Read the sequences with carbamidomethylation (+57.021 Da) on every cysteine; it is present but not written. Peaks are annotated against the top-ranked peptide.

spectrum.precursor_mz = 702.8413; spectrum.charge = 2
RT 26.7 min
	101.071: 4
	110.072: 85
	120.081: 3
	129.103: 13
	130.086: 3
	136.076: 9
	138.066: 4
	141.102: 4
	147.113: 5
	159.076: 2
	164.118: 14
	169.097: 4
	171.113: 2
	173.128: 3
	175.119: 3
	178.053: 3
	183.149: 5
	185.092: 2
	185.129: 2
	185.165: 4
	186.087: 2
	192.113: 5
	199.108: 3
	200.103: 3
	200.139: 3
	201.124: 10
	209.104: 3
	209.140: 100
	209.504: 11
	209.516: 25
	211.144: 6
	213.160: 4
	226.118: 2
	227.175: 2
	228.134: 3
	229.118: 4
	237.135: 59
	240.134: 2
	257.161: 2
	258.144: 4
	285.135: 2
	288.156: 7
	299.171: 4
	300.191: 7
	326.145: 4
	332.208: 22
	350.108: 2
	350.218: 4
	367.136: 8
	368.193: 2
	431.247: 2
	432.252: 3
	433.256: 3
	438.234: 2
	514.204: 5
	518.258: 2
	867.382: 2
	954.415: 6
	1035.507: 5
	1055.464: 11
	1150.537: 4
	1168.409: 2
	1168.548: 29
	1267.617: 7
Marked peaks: {"y4": 518.258, "y7": 867.382, "y8": 954.415, "y9": 1055.464, "y10": 1168.548, "y11": 1267.617, "b2": 237.135, "b3": 350.218, "y10-18": 1150.537, "b3-18": 332.208, "b4-18": 433.256, "a2": 209.140, "VL-28 internal": 185.165, "LD-28 internal": 201.124, "VL internal": 213.160, "LD internal": 229.118, "H immonium": 110.072, "Y immonium": 136.076}
Leading candidate: HVLTSYGERLDD, 99%
Modifications: none; Formula: C60H93N17O22; Theoretical neutral mass: 1403.6681 Da; Bonds covered: 6 of 11; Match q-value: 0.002; Termini: one end was not made by the enzyme; Order not shown by the fragments: Y6-E8, R9-D12

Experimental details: Sample source (organism): Macrostomum lignano. Sample details: strain: DV1. Proteins were subjected to digestion with trypsin. These are HCD spectra acquired on Q Exactive.